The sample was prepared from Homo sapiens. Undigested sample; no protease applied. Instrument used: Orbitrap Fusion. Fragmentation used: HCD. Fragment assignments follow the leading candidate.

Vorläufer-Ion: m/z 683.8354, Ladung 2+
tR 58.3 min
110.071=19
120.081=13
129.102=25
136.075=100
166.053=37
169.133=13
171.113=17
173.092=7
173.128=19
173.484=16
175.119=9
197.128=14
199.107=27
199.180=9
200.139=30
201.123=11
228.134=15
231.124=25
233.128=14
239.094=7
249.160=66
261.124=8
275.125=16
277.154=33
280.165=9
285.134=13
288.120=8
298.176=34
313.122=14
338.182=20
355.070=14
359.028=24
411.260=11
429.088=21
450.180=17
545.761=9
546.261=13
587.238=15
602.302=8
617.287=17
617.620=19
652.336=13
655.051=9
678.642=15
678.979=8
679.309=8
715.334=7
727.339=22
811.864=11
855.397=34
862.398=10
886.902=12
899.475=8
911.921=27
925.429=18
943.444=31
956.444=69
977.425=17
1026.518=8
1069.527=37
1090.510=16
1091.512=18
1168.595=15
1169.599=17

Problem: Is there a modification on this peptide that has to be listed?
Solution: Reportable modification: yes; oxidation on M10.

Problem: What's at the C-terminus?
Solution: Methionine [M].

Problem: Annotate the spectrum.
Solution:
  136.075 immonium Y
  249.160 a2
  166.053 y1
  277.154 b2
  110.071 immonium H
  1091.512 y8 13C
  450.180 y3
  977.425 y7
  1090.510 y8
  587.238 y4
  313.122 y2
  120.081 immonium F
  652.336 b5
  862.398 y6
  545.761 y8^2
  602.302 y9^2
  1026.518 y8-CH4SO
  899.475 b7-H2O
  715.334 y5

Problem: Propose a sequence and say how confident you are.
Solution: YLIDFKHHFM[+15.9949]
Est. probability: 99%
Runners-up: none close

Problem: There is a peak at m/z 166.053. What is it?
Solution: The m/z 166.053 peak is y1, meaning the last residue (M), charge 1+.

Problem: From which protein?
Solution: Testis-expressed protein 10 (TEX10, Q9NXF1), residues 387 to 396.